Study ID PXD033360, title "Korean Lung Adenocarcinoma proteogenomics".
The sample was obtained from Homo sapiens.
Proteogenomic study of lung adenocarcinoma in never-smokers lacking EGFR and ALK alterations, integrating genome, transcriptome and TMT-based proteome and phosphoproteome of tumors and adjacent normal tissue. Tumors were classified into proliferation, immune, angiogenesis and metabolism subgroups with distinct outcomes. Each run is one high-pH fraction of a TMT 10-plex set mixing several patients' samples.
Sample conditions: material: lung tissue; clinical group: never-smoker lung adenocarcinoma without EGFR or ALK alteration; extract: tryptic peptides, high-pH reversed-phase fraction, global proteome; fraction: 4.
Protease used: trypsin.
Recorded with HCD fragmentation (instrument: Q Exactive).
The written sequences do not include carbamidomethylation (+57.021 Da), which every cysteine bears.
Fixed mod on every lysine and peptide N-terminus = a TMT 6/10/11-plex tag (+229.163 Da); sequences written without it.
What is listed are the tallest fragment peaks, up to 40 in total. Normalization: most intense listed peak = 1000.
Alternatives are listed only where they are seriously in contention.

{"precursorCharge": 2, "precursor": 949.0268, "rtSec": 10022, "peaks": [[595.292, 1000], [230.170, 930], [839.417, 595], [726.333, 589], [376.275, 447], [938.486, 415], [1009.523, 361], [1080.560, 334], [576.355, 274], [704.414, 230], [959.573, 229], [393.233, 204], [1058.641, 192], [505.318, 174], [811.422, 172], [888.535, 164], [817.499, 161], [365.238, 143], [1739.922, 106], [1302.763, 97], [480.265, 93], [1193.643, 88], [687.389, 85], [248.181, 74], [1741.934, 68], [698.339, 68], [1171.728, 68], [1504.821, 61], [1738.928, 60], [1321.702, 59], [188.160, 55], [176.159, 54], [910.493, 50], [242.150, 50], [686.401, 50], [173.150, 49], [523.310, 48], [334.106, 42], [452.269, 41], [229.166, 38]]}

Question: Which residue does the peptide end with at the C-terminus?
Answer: Lysine [K].

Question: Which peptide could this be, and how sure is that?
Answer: YSDMIVAAIQAEK
Posterior probability: 0.99

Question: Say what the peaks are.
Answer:
376.28 → y1
505.32 → y2
576.36 → y3
704.41 → y4
817.50 → y5
888.54 → y6
959.57 → y7
1058.64 → y8
1171.73 → y9
1302.76 → y10
1504.82 → y12
393.23 → b1
480.27 → b2
595.29 → b3
726.33 → b4
839.42 → b5
938.49 → b6
1009.52 → b7
1080.56 → b8
1193.64 → b9
1321.70 → b10
686.40 → y4-H2O
687.39 → y4-NH3
365.24 → a1
452.27 → a2
698.34 → a4
811.42 → a5
910.49 → a6
242.15 → internal-IQ
334.11 → internal-SDM
230.17 → cleaved tag